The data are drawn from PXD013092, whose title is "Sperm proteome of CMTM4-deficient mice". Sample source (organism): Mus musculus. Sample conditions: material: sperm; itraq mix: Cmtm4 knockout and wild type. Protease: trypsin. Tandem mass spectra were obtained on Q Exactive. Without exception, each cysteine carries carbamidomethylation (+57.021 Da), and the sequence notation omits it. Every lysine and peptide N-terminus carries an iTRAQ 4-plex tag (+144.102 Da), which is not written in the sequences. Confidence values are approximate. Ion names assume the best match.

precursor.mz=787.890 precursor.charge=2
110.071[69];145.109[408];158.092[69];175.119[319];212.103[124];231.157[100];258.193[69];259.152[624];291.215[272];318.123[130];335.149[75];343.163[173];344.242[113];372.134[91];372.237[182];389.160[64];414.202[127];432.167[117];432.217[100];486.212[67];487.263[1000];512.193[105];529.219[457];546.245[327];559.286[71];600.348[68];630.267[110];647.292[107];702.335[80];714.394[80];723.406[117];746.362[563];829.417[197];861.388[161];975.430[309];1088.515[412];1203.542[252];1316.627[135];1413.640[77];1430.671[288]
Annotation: y1 = 175.119 | y2 = 335.149 | y4 = 546.245 | y5 = 647.292 | y6 = 746.362 | y7 = 861.388 | y8 = 975.430 | y9 = 1088.515 | y10 = 1203.542 | y11 = 1316.627 | b1 = 259.152 | b2 = 372.237 | b3 = 487.263 | b4 = 600.348 | b5 = 714.394 | b6 = 829.417 | y1-NH3 = 158.092 | y2-NH3 = 318.123 | y3-NH3 = 432.167 | y4-NH3 = 529.219 | y5-NH3 = 630.267 | a1 = 231.157 | a2 = 344.242 | int PN = 212.103 | int DIN = 343.163 | int PNC = 372.134 | tag ion = 145.109
Likeliest peptide: NIDINDVTPNCR
Est. probability: 0.99
Modified residues: only the fixed ones; Calculated monoisotopic mass: 1573.7640 Da; Matched intensity: 82%; Bond coverage: 10 of 11; Protein's organism: Mus musculus; Observed mass: 1573.765 Da; Residues the ladder does not order: P9-N10